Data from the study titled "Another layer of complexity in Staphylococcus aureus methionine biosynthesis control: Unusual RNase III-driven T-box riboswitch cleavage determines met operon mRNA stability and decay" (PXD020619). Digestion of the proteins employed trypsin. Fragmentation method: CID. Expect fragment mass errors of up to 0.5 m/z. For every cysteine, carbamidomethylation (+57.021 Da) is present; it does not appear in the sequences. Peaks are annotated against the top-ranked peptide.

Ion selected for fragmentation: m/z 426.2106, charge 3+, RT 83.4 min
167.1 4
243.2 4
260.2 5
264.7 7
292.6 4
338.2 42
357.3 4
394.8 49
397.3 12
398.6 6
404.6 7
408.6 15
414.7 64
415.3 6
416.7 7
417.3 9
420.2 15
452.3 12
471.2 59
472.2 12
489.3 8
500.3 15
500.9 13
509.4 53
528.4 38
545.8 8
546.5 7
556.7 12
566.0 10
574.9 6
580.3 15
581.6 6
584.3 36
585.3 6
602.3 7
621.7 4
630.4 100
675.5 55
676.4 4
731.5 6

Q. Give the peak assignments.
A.
397.3  y3 +HLK
528.4  y4 +M
264.7  y4^2
675.5  y5 +F
338.2  y5^2
394.8  y6^2 +L
452.3  y7^2 +D
574.9  y9^2 +MN
489.3  b4
602.3  b5 +L
357.3  b3-NH3
471.2  b4-H2O
500.3  b8-H2O^2 or y8-H2O^2
509.4  y8^2 or b8^2
566.0  b9^2 or y9-H2O^2
676.4  y5 13C

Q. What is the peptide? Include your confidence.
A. QMNDLFMHLK
Confidence: 99%

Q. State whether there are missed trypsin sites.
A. It has none.

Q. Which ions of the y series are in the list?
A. y3, y4, y5, y6, y7 and y9.

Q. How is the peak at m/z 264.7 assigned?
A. m/z: 264.7 | Ion: y4^2 | Description: the last 4 residues (MHLK), charge 2+

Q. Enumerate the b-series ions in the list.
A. b4 and b5.